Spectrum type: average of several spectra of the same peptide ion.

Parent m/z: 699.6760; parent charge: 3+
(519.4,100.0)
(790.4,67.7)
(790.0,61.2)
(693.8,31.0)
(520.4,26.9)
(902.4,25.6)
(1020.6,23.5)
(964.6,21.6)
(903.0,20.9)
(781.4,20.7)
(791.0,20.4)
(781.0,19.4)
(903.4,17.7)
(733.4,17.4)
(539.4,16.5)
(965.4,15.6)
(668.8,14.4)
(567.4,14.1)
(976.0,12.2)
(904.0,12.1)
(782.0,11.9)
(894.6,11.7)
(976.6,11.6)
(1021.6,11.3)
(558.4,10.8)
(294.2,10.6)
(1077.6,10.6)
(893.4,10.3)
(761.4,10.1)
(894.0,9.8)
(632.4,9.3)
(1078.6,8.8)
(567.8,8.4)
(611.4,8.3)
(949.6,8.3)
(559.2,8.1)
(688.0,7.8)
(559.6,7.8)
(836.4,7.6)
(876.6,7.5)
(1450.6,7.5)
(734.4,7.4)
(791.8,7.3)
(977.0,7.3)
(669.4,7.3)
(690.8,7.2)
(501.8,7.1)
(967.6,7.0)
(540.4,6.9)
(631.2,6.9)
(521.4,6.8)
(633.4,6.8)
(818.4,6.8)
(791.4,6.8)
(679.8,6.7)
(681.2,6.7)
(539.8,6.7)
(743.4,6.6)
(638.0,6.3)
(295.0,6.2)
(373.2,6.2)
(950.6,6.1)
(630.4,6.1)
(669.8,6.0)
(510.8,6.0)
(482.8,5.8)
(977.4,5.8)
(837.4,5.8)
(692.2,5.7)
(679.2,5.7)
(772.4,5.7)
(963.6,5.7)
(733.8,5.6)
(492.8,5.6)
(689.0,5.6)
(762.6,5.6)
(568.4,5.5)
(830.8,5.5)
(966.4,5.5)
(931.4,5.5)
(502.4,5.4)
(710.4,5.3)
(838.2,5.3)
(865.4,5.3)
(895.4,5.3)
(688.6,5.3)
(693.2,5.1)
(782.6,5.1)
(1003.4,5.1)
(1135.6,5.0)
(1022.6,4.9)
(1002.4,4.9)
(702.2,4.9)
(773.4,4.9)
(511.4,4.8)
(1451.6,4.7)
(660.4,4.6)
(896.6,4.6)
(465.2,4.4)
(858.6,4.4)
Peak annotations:
- 519.4: y5
- 790.0: b15^2+
- 693.8: precursor-H2O^3+
- 520.4: y5 isotope
- 902.4: b18^2+
- 1020.6: y10
- 964.6: b9
- 781.0: b15-H2O^2+
- 733.4: b14^2+
- 539.4: b10^2+
- 965.4: b9 isotope
- 668.8: b13^2+
- 567.4: y11^2+
- 976.0: b19^2+ or y19-H2O^2+
- 1021.6: y10 isotope
- 558.4: y11-H2O^2+
- 294.2: y2
- 1077.6: b10
- 893.4: b18-H2O^2+
- 761.4: y7
- 632.4: y6
- 1078.6: b10 isotope
- 611.4: b12^2+
- 876.6: y8
- 510.8: y10^2+
- 963.6: y9
- 762.6: y7 isotope
- 865.4: b8
Shortlist: {"KYDADQSGVIGSDELPGAFK": "99%"}
Mods: none
Elemental formula: C92H141N23O33
Calculated mass: 2096.0062 Da
Intensity explained: 47%
Bond coverage: 9 of 19
Order taken from the database: K1-G8, P16-A18, F19-K20

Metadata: Source species: Danio rerio. Method used for fragmentation: CID. Fragment masses are of low resolution, good to about 0.5 m/z.